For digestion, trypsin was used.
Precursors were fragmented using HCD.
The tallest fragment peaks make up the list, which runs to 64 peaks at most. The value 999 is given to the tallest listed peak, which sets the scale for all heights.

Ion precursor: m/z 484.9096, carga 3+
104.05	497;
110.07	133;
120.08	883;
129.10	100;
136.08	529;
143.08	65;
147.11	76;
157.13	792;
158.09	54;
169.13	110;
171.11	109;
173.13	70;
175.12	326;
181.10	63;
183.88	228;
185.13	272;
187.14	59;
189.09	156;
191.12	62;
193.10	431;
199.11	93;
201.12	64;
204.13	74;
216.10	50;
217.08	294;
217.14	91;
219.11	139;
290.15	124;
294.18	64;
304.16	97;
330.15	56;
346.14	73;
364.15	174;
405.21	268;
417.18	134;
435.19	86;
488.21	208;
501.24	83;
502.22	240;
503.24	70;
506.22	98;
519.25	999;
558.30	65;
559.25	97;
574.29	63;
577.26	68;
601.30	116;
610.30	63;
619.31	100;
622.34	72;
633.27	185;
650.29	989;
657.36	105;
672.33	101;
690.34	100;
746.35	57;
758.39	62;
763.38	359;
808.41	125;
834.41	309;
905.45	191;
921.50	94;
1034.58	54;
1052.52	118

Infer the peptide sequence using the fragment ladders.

The precursor is at m/z 484.9096, its charge is 3+, and its neutral mass is 1451.707 Da.

y series, read from the C-terminus, starting from water plus a proton (19.018):
y1 175.12: +156.10 = R
y2 304.16: +129.04 = E
y3 405.21: +101.05 = T
y4 519.25: +114.04 = N
y5 650.29: +131.04 = M
y6 763.38: +113.09 = L/I
y7 834.41: +71.03 = A
y8 905.45: +71.04 = A
y9 1052.52: +147.07 = F
From the last y ion to the intact peptide (MH+): 400.19 = an unread stretch

b series, read from the N-terminus, starting from a proton (1.007):
b2 185.13: +184.12 = a gap that could be A + L/I
b? 619.31: +434.18 = an unread stretch
b? 690.34: +71.03 = A

Across the two ladders, b 185.13 to the complement of y 1052.52: 216.07 = a gap that could be D + T, or E + S

So far the sequence reads <gap 184.12><gap 216.07>FAALMNTER, with masses in place of the unread parts. L = Leu or Ile.

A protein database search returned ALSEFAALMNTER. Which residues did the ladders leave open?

Gap 184.12 -> AL (184.121)
Gap 216.07 -> SE (216.075)
The peptide's calculated mass is 1451.708 Da.

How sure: very strong
Marked peaks: imm(M) (104.05), imm(F) (120.08), internal-AA (143.08), a2 (157.13), y1-NH3 (158.09), internal-LS-CO (173.13), y1 (175.12), b2 (185.13), internal-SE-CO (189.09), internal-FA-CO (191.12), internal-LS (201.12), internal-NT (216.10), internal-SE (217.08), internal-FA (219.11), internal-FAA (290.15), y2 (304.16), internal-SEF-H2O (346.14), internal-SEF (364.15), y3 (405.21), internal-SEFA (435.19), y4-H2O (501.24), y4-NH3 (502.22), y4 (519.25), b6-H2O (601.30), b6 (619.31), y5-NH3 (633.27), y5 (650.29), b7-H2O (672.33), b7 (690.34), y6-NH3 (746.35), y6 (763.38), y7 (834.41), y8 (905.45), y9 (1052.52)